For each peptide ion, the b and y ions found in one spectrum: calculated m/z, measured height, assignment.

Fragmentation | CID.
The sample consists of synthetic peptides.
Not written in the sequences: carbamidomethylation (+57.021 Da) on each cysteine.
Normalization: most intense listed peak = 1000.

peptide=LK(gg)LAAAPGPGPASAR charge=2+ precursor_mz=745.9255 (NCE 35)
m/z:333.188 | rel:10 | id:y3
m/z:356.229 | rel:70 | id:b2
m/z:356.690 | rel:10 | id:y8^2+
m/z:469.313 | rel:90 | id:b3
m/z:501.278 | rel:20 | id:y5
m/z:540.350 | rel:90 | id:b4
m/z:558.299 | rel:10 | id:y6
m/z:568.315 | rel:20 | id:y13^2+
m/z:579.835 | rel:10 | id:b12^2+
m/z:611.388 | rel:150 | id:b5
m/z:655.352 | rel:70 | id:y7
m/z:682.425 | rel:620 | id:b6
m/z:689.383 | rel:80 | id:y14^2+
m/z:712.374 | rel:40 | id:y8
m/z:779.477 | rel:20 | id:b7
m/z:809.426 | rel:1000 | id:y9
m/z:836.499 | rel:40 | id:b8
m/z:880.464 | rel:290 | id:y10
m/z:951.501 | rel:190 | id:y11
m/z:990.573 | rel:10 | id:b10
m/z:1022.538 | rel:210 | id:y12
m/z:1135.622 | rel:240 | id:y13
m/z:1158.663 | rel:20 | id:b12
m/z:1316.732 | rel:10 | id:b14

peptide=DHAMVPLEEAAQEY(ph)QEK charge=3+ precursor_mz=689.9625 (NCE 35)
m/z:228.089 | rel:30 | id:b4^2+
m/z:253.093 | rel:50 | id:b2
m/z:276.155 | rel:80 | id:y2
m/z:277.623 | rel:40 | id:b5^2+
m/z:324.130 | rel:40 | id:b3
m/z:326.150 | rel:40 | id:b6^2+
m/z:382.692 | rel:50 | id:b7^2+
m/z:404.214 | rel:180 | id:y3
m/z:447.213 | rel:140 | id:b8^2+
m/z:452.676 | rel:230 | id:y6^2+
m/z:455.171 | rel:70 | id:b4
m/z:488.195 | rel:350 | id:y7^2+
m/z:511.734 | rel:470 | id:b9^2+
m/z:523.713 | rel:190 | id:y8^2+
m/z:547.253 | rel:1000 | id:b10^2+
m/z:554.239 | rel:410 | id:b5
m/z:582.771 | rel:930 | id:b11^2+
m/z:588.234 | rel:280 | id:y9^2+
m/z:646.801 | rel:420 | id:b12^2+
m/z:647.244 | rel:810 | id:y4
m/z:651.292 | rel:140 | id:b6
m/z:652.756 | rel:340 | id:y10^2+
m/z:709.298 | rel:40 | id:y11^2+
m/z:711.322 | rel:500 | id:b13^2+
m/z:757.824 | rel:320 | id:y12^2+
m/z:764.376 | rel:150 | id:b7
m/z:776.286 | rel:410 | id:y5
m/z:807.358 | rel:100 | id:y13^2+
m/z:832.837 | rel:500 | id:b14^2+
m/z:872.879 | rel:40 | id:y14^2+
m/z:893.419 | rel:160 | id:b8
m/z:896.866 | rel:150 | id:b15^2+
m/z:904.345 | rel:220 | id:y6
m/z:908.397 | rel:190 | id:y15^2+
m/z:961.387 | rel:720 | id:b16^2+
m/z:975.382 | rel:360 | id:y7
m/z:976.927 | rel:130 | id:y16^2+
m/z:1022.461 | rel:210 | id:b9
m/z:1046.419 | rel:80 | id:y8
m/z:1093.498 | rel:220 | id:b10
m/z:1164.535 | rel:210 | id:b11
m/z:1175.462 | rel:40 | id:y9

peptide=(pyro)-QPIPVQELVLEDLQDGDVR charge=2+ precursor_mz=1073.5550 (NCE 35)
m/z:389.214 | rel:20 | id:y3
m/z:446.236 | rel:60 | id:y4
m/z:518.297 | rel:130 | id:b5
m/z:561.263 | rel:140 | id:y5
m/z:646.356 | rel:40 | id:b6
m/z:689.321 | rel:140 | id:y6
m/z:750.881 | rel:10 | id:y13^2+
m/z:775.398 | rel:200 | id:b7
m/z:802.405 | rel:180 | id:y7
m/z:814.910 | rel:10 | id:y14^2+
m/z:864.444 | rel:20 | id:y15^2+
m/z:888.483 | rel:350 | id:b8
m/z:912.971 | rel:870 | id:y16^2+
m/z:917.432 | rel:580 | id:y8
m/z:969.513 | rel:80 | id:y17^2+
m/z:987.551 | rel:520 | id:b9
m/z:1018.039 | rel:150 | id:y18^2+
m/z:1046.475 | rel:1000 | id:y9
m/z:1100.635 | rel:200 | id:b10
m/z:1159.559 | rel:550 | id:y10
m/z:1229.678 | rel:170 | id:b11
m/z:1258.627 | rel:210 | id:y11
m/z:1344.705 | rel:60 | id:b12
m/z:1371.711 | rel:60 | id:y12
m/z:1457.789 | rel:130 | id:b13
m/z:1500.754 | rel:40 | id:y13
m/z:1585.847 | rel:20 | id:b14
m/z:1628.813 | rel:50 | id:y14
m/z:1700.874 | rel:20 | id:b15
m/z:1757.896 | rel:20 | id:b16
m/z:1872.923 | rel:20 | id:b17
m/z:1971.991 | rel:60 | id:b18

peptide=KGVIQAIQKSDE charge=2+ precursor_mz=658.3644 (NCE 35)
m/z:263.087 | rel:20 | id:y2
m/z:285.192 | rel:30 | id:b3
m/z:299.190 | rel:20 | id:b6^2+
m/z:350.119 | rel:30 | id:y3
m/z:398.276 | rel:130 | id:b4
m/z:459.730 | rel:20 | id:y8^2+
m/z:478.214 | rel:180 | id:y4
m/z:483.808 | rel:30 | id:b9^2+
m/z:526.335 | rel:70 | id:b5
m/z:527.324 | rel:170 | id:b10^2+
m/z:584.838 | rel:1000 | id:b11^2+
m/z:594.317 | rel:140 | id:y11^2+
m/z:597.372 | rel:110 | id:b6
m/z:606.273 | rel:150 | id:y5
m/z:710.456 | rel:340 | id:b7
m/z:719.357 | rel:90 | id:y6
m/z:790.394 | rel:150 | id:y7
m/z:838.515 | rel:390 | id:b8
m/z:918.453 | rel:100 | id:y8
m/z:966.609 | rel:260 | id:b9
m/z:1031.537 | rel:80 | id:y9
m/z:1053.641 | rel:20 | id:b10
m/z:1130.605 | rel:20 | id:y10
m/z:1187.627 | rel:140 | id:y11

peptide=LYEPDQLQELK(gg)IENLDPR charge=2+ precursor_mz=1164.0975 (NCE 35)
m/z:387.199 | rel:40 | id:y3
m/z:406.197 | rel:20 | id:b3
m/z:500.283 | rel:30 | id:y4
m/z:614.326 | rel:190 | id:y5
m/z:618.277 | rel:20 | id:b5
m/z:743.368 | rel:400 | id:y6
m/z:746.336 | rel:40 | id:b6
m/z:791.433 | rel:10 | id:y12^2+
m/z:855.463 | rel:40 | id:y13^2+
m/z:856.452 | rel:530 | id:y7
m/z:857.438 | rel:100 | id:b13^2+
m/z:859.420 | rel:100 | id:b7
m/z:912.976 | rel:20 | id:y14^2+
m/z:961.503 | rel:1000 | id:y15^2+
m/z:971.002 | rel:40 | id:b15^2+
m/z:987.478 | rel:80 | id:b8
m/z:1026.024 | rel:130 | id:y16^2+
m/z:1098.590 | rel:530 | id:y8
m/z:1107.556 | rel:210 | id:y17^2+
m/z:1116.521 | rel:100 | id:b9
m/z:1211.674 | rel:250 | id:y9
m/z:1229.605 | rel:200 | id:b10
m/z:1340.717 | rel:280 | id:y10
m/z:1468.775 | rel:300 | id:y11
m/z:1471.743 | rel:300 | id:b11
m/z:1581.859 | rel:150 | id:y12
m/z:1584.827 | rel:250 | id:b12
m/z:1709.918 | rel:70 | id:y13
m/z:1713.869 | rel:150 | id:b13
m/z:1824.945 | rel:20 | id:y14
m/z:1827.912 | rel:60 | id:b14
m/z:1921.998 | rel:70 | id:y15
m/z:1940.996 | rel:130 | id:b15

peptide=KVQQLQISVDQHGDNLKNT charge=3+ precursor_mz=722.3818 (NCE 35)
m/z:228.171 | rel:34 | id:b2
m/z:234.108 | rel:34 | id:y2
m/z:242.648 | rel:34 | id:b4^2+
m/z:356.229 | rel:68 | id:b3
m/z:362.203 | rel:34 | id:y3
m/z:381.193 | rel:34 | id:y7^2+
m/z:419.761 | rel:68 | id:b7^2+
m/z:449.723 | rel:34 | id:y8^2+
m/z:463.277 | rel:34 | id:b8^2+
m/z:475.287 | rel:68 | id:y4
m/z:484.288 | rel:51 | id:b4
m/z:512.811 | rel:34 | id:b9^2+
m/z:513.752 | rel:85 | id:y9^2+
m/z:570.325 | rel:51 | id:b10^2+
m/z:571.265 | rel:68 | id:y10^2+
m/z:589.330 | rel:186 | id:y5
m/z:597.372 | rel:102 | id:b5
m/z:620.799 | rel:51 | id:y11^2+
m/z:634.354 | rel:85 | id:b11^2+
m/z:664.315 | rel:169 | id:y12^2+
m/z:702.883 | rel:288 | id:b12^2+
m/z:704.357 | rel:1000 | id:y6
m/z:725.430 | rel:34 | id:b6
m/z:731.394 | rel:34 | id:b13^2+
m/z:761.379 | rel:153 | id:y7
m/z:784.887 | rel:68 | id:y14^2+
m/z:788.908 | rel:305 | id:b14^2+
m/z:838.515 | rel:169 | id:b7
m/z:841.429 | rel:85 | id:y15^2+
m/z:845.929 | rel:288 | id:b15^2+
m/z:898.438 | rel:68 | id:y8
m/z:902.471 | rel:746 | id:b16^2+
m/z:905.458 | rel:85 | id:y16^2+
m/z:925.547 | rel:68 | id:b8
m/z:966.518 | rel:1000 | id:b17^2+
m/z:969.487 | rel:186 | id:y17^2+
m/z:1019.022 | rel:339 | id:y18^2+
m/z:1023.540 | rel:68 | id:b18^2+
m/z:1024.615 | rel:271 | id:b9
m/z:1026.496 | rel:102 | id:y9
m/z:1139.642 | rel:203 | id:b10
m/z:1141.523 | rel:51 | id:y10
m/z:1267.700 | rel:34 | id:b11
m/z:1327.624 | rel:34 | id:y12

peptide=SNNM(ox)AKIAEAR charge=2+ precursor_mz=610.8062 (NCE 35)
m/z:175.119 | rel:25 | id:y1
m/z:202.082 | rel:62 | id:b2
m/z:246.156 | rel:1000 | id:y2
m/z:316.125 | rel:49 | id:b3
m/z:375.199 | rel:148 | id:y3
m/z:446.236 | rel:531 | id:y4
m/z:453.247 | rel:161 | id:y8^2+
m/z:463.161 | rel:99 | id:b4
m/z:488.232 | rel:12 | id:b9^2+
m/z:510.269 | rel:531 | id:y9^2+
m/z:523.750 | rel:62 | id:b10^2+
m/z:534.198 | rel:86 | id:b5
m/z:559.320 | rel:667 | id:y5
m/z:567.290 | rel:99 | id:y10^2+
m/z:662.293 | rel:86 | id:b6
m/z:687.415 | rel:321 | id:y6
m/z:758.452 | rel:358 | id:y7
m/z:775.377 | rel:173 | id:b7
m/z:846.414 | rel:62 | id:b8
m/z:905.487 | rel:86 | id:y8
m/z:975.456 | rel:827 | id:b9
m/z:1019.530 | rel:49 | id:y9
m/z:1046.494 | rel:62 | id:b10